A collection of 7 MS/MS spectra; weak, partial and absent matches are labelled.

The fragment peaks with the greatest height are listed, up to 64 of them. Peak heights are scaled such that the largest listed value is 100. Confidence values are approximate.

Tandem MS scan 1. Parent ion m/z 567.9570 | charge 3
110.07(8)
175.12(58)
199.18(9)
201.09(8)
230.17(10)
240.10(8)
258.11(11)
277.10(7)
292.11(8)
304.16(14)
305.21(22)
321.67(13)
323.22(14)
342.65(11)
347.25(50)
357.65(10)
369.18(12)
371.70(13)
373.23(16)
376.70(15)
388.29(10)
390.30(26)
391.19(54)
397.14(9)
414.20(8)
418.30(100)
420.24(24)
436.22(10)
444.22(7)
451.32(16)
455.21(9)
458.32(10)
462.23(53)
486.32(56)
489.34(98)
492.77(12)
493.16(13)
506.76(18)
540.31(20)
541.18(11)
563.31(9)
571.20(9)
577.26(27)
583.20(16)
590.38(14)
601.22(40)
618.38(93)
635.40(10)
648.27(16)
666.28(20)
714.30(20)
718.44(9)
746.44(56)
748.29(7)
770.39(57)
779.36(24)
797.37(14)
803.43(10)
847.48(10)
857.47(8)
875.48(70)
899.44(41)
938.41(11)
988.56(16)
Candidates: {"(+304.21)-IAEQELLDASER + an aluminium ion in place of three protons (+23.958 Da) (site open)": "probable"}
Annotated peaks: 175.12 -> y1, 201.09 -> int(AE), 240.10 -> int(EQ-H2O), 258.11 -> int(EQ), 292.11 -> y5-H2O²⁺, 304.16 -> y2, 305.21 -> tag ion, 357.65 -> y6²⁺, 390.30 -> a1, 391.19 -> y3, 414.20 -> y7²⁺, 418.30 -> b1, 444.22 -> y4-H2O, 462.23 -> y4, 489.34 -> b2, 583.20 -> y5-H2O, 590.38 -> a3, 601.22 -> y5, 618.38 -> b3, 714.30 -> y6, 718.44 -> a4, 746.44 -> b4, 847.48 -> a5, 857.47 -> b5-H2O, 875.48 -> b5, 938.41 -> y8-H2O, 988.56 -> b6

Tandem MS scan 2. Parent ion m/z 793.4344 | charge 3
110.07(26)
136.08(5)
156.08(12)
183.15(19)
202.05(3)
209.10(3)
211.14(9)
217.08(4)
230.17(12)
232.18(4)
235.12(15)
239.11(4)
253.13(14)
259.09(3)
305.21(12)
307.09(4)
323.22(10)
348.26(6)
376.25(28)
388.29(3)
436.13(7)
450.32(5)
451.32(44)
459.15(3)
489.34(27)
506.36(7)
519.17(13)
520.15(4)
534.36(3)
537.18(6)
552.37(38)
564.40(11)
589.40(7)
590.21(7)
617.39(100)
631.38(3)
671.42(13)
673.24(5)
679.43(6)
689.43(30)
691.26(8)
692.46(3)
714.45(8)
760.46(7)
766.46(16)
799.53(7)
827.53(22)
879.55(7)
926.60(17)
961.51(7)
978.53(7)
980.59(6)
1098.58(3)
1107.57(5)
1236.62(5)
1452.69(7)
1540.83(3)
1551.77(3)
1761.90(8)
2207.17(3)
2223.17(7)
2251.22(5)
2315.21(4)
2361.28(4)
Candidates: {"(+304.21)-ALQPIVSEEEW(+31.99)AHTK(+304.21)": "probable"}
From protein: Carnitine O-acetyltransferase (Crat, P47934)
Annotated peaks: 110.07 -> immonium H, 183.15 -> int(PI-CO), 209.10 -> int(AH), 211.14 -> int(PI), 217.08 -> int(SE), 239.11 -> int(HT), 259.09 -> int(EE), 305.21 -> tag ion, 348.26 -> a1, 376.25 -> b1, 451.32 -> y1, 489.34 -> b2, 534.36 -> y2-H2O, 552.37 -> y2, 589.40 -> a3, 617.39 -> b3, 671.42 -> y3-H2O, 689.43 -> y3, 714.45 -> b4, 760.46 -> y4, 799.53 -> a5, 827.53 -> b5, 926.60 -> b6, 961.51 -> y5-NH3, 978.53 -> y5, 1107.57 -> y6, 1236.62 -> y7, 1452.69 -> y9, 1551.77 -> y10, 1761.90 -> y12

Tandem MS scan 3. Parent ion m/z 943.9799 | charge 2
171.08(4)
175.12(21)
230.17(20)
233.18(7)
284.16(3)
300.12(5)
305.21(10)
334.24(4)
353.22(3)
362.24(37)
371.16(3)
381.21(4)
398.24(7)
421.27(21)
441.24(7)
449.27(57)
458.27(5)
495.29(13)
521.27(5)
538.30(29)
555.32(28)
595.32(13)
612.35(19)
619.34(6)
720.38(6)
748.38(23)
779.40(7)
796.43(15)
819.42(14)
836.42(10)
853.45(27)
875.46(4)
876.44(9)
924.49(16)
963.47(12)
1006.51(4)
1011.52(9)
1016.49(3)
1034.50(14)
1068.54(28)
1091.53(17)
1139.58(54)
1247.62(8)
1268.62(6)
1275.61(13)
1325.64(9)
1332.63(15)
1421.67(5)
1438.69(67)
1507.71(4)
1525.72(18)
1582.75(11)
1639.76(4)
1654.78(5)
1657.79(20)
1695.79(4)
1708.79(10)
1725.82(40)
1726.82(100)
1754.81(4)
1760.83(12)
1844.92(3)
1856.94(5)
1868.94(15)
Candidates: {"(+304.21)-GSP(+15.99)GEAGSAGP(+15.99)AGPP(+15.99)GLR": "likely"}
Annotated peaks: 171.08 -> int(P(+15.99)G), 175.12 -> y1, 284.16 -> int(P(+15.99)GL), 300.12 -> int(P(+15.99)GE), 305.21 -> tag ion, 334.24 -> a1, 362.24 -> b1, 371.16 -> int(P(+15.99)GEA), 381.21 -> int(PP(+15.99)GL), 421.27 -> a2, 441.24 -> y4-NH3, 449.27 -> b2, 458.27 -> y4, 538.30 -> y5-NH3, 555.32 -> y5, 595.32 -> y6-NH3, 612.35 -> y6, 619.34 -> b4, 720.38 -> a5, 748.38 -> b5, 779.40 -> y8-NH3, 796.43 -> y8, 819.42 -> b6, 836.42 -> y9-NH3, 853.45 -> y9, 876.44 -> b7, 924.49 -> y10, 963.47 -> b8, 1006.51 -> a9, 1011.52 -> y11, 1016.49 -> b9-H2O, 1034.50 -> b9, 1068.54 -> y12, 1091.53 -> b10, 1139.58 -> y13, 1247.62 -> a12, 1268.62 -> y14, 1275.61 -> b12, 1325.64 -> y15, 1332.63 -> b13, 1421.67 -> y16-NH3, 1438.69 -> y16, 1507.71 -> y17-H2O, 1525.72 -> y17

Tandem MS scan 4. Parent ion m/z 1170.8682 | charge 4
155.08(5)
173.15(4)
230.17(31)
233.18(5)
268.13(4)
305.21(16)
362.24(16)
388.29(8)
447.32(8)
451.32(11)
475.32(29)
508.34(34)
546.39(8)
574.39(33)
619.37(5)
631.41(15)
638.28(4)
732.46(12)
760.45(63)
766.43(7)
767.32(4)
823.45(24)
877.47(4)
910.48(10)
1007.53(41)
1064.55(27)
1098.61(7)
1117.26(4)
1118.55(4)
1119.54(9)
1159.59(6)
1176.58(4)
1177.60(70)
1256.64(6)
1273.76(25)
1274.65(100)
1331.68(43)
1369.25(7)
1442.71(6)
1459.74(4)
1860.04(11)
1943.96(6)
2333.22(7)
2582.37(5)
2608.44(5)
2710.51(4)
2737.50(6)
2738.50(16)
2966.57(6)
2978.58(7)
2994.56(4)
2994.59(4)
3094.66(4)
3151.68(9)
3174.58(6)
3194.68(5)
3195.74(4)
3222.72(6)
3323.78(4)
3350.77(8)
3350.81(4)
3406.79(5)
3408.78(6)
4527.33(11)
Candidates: {"(+304.21)-GLVGEP(+15.99)GPAGSK(+304.21)GESGNK(+304.21)GEP(+15.99)GSVGAQGPP(+15.99)GPSGEEGK(+304.21)": "likely"}
Annotated peaks: 155.08 -> int(GP), 268.13 -> int(P(+15.99)GP), 305.21 -> tag ion, 362.24 -> b1, 447.32 -> a2, 451.32 -> y1, 475.32 -> b2, 508.34 -> y2, 546.39 -> a3, 574.39 -> b3, 619.37 -> y3-H2O, 631.41 -> b4, 732.46 -> a5, 760.45 -> b5, 766.43 -> y4, 823.45 -> y5, 910.48 -> y6, 1007.53 -> y7, 1064.55 -> y8, 1098.61 -> b9, 1117.26 -> b27³⁺, 1159.59 -> y9-H2O, 1177.60 -> y9, 1256.64 -> y10-H2O, 1274.65 -> y10, 1331.68 -> y11, 1369.25 -> b20²⁺, 1442.71 -> y12-NH3, 1459.74 -> y12, 1943.96 -> y18, 2608.44 -> b19, 2737.50 -> b20, 2738.50 -> b20 13C, 2994.59 -> b23, 3406.79 -> b28

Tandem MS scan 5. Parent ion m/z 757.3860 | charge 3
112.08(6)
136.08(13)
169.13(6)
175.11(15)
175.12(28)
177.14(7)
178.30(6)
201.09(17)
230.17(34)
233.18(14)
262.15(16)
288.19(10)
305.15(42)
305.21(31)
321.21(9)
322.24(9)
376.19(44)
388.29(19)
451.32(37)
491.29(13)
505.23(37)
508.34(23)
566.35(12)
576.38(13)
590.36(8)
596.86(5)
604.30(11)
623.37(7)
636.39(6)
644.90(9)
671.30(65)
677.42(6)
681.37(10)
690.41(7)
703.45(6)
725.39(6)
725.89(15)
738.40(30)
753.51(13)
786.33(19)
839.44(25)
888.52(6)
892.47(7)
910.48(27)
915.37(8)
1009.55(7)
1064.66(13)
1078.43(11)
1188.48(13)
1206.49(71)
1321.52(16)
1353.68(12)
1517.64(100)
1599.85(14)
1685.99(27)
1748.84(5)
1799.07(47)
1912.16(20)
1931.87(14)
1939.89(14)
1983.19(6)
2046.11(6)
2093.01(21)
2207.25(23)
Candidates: {"[+304.2071]-K[+304.2071]P[+15.9949]VDQYEDC[+45.9877]YLAR": "possible"}
Annotated peaks: 136.08 -> immonium Y, 175.12 -> y1, 305.21 -> tag ion, 596.86 -> b5²⁺, 671.30 -> y5, 786.33 -> y6, 915.37 -> y7, 1064.66 -> b4, 1078.43 -> y8, 1188.48 -> y9-H2O, 1206.49 -> y9, 1321.52 -> y10, 1599.85 -> b8, 1748.84 -> b9

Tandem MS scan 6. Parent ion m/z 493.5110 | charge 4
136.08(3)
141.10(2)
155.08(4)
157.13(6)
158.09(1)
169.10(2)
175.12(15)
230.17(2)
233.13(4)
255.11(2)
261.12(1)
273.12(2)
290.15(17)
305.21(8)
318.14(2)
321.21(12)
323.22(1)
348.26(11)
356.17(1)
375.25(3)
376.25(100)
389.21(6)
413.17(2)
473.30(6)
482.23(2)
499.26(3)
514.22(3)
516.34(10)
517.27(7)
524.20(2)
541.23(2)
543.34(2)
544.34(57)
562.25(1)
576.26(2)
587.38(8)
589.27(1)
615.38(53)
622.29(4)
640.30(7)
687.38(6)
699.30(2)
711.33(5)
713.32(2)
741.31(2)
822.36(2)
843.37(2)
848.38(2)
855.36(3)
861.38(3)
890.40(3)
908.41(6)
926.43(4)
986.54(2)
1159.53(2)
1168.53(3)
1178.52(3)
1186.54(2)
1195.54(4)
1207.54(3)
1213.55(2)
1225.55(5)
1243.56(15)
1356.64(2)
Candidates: {"(+304.21)-APAAIGPYSQAVQVDR with an aluminium ion in place of three protons (+23.958 Da); the site is not settled": "probable"}
From protein: 2-iminobutanoate/2-iminopropanoate deaminase (Rida, P52760)
Annotated peaks: 136.08 -> immonium Y, 141.10 -> int(PA-CO), 155.08 -> int(GP), 158.09 -> y1-NH3, 169.10 -> int(PA), 175.12 -> y1, 233.13 -> int(PY-CO), 261.12 -> int(PY), 305.21 -> tag ion, 318.14 -> int(GPY), 348.26 -> a1, 356.17 -> y6²⁺, 376.25 -> b1, 413.17 -> y3, 473.30 -> b2, 516.34 -> a3, 524.20 -> y4-NH3, 541.23 -> y4, 544.34 -> b3, 587.38 -> a4, 615.38 -> b4, 622.29 -> y11²⁺, 640.30 -> y5, 711.33 -> y6, 822.36 -> y7-NH3, 908.41 -> y8-H2O, 926.43 -> y8, 1168.53 -> y10-H2O, 1186.54 -> y10, 1225.55 -> y11-H2O, 1243.56 -> y11, 1356.64 -> y12

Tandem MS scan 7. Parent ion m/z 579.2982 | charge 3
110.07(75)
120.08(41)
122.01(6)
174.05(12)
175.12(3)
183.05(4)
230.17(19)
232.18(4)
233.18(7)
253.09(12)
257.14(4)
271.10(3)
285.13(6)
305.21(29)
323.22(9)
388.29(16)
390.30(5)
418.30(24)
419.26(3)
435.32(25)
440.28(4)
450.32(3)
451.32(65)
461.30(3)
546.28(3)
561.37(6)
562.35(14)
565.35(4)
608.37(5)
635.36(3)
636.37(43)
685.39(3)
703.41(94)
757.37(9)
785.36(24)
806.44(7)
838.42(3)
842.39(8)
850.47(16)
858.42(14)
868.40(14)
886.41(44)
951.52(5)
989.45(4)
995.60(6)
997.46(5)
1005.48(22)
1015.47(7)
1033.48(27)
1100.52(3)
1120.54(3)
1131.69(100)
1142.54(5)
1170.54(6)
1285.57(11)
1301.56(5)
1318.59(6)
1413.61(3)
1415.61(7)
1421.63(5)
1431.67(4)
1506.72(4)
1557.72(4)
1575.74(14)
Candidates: {"[+304.2071]-LW[+31.9898]C[+45.9877]TFHDK[+304.2071]": "possible"}
Annotated peaks: 110.07 -> immonium H, 120.08 -> immonium F, 253.09 -> int(HD), 257.14 -> int(FH-CO), 285.13 -> int(FH), 305.21 -> tag ion, 390.30 -> a1, 418.30 -> b1, 451.32 -> y1, 608.37 -> a2, 636.37 -> b2, 685.39 -> y3-H2O, 703.41 -> y3, 757.37 -> a3, 785.36 -> b3, 850.47 -> y4, 858.42 -> a4, 868.40 -> b4-H2O, 886.41 -> b4, 951.52 -> y5, 1005.48 -> a5, 1015.47 -> b5-H2O, 1033.48 -> b5, 1100.52 -> y6, 1142.54 -> a6, 1170.54 -> b6, 1285.57 -> b7, 1301.56 -> y7-NH3, 1318.59 -> y7

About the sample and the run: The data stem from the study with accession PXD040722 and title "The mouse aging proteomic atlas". Sample: Mus musculus. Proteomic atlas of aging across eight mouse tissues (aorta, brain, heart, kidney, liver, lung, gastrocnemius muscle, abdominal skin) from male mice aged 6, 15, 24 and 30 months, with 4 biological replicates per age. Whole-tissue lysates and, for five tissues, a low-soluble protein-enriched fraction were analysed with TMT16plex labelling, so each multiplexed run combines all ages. Proteins were subjected to digestion with trypsin. Which instrument? Orbitrap Fusion Lumos.